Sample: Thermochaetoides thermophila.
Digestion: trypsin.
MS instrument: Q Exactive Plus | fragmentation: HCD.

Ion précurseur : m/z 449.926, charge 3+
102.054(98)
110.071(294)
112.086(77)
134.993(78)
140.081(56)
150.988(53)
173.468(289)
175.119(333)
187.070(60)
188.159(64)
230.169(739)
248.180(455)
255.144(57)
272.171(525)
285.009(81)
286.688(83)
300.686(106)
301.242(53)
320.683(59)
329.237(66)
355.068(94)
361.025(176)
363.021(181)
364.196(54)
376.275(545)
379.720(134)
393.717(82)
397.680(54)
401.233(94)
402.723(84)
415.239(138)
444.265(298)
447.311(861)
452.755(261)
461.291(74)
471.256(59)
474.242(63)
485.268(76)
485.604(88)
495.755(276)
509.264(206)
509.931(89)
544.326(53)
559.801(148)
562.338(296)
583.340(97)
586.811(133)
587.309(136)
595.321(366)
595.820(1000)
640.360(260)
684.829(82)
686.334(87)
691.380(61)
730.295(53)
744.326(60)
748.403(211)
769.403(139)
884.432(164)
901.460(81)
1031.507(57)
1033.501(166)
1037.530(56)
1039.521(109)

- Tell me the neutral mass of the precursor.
  1346.756 Da, which is the difference m/z − 1.00728 multiplied by 3.

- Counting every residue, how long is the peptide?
  The peptide is 8 residues long.

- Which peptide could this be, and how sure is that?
  1) [TMT6plex]-VDRGEDAK[TMT6plex], very high, 99%

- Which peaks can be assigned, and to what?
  {"102.054": "imm(E)", "112.086": "imm(R-NH3)", "230.169": "tag ion", "300.686": "b3^2+", "301.242": "a1", "320.683": "b4-NH3^2+", "329.237": "b1", "376.275": "y1", "393.717": "b5^2+", "444.265": "b2", "447.311": "y2", "452.755": "y6^2+", "544.326": "y3-H2O", "562.338": "y3", "583.340": "b3-NH3", "640.360": "b4-NH3", "691.380": "y4", "748.403": "y5", "769.403": "b5-NH3", "884.432": "b6-NH3", "901.460": "b6"}

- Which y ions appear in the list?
  y1, y2, y3, y4, y5 and y6.

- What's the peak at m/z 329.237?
  The peak at m/z 329.237 is the ion b1, which here means the first residue (V), charge 1+.

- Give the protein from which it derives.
  Vacuolar sorting protein Vps3844 C-terminal domain-containing protein (CTHT_0074560, G0SI55, Chaetomium thermophilum), residues 349 to 356.

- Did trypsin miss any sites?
  Count: 1. Location: after R3.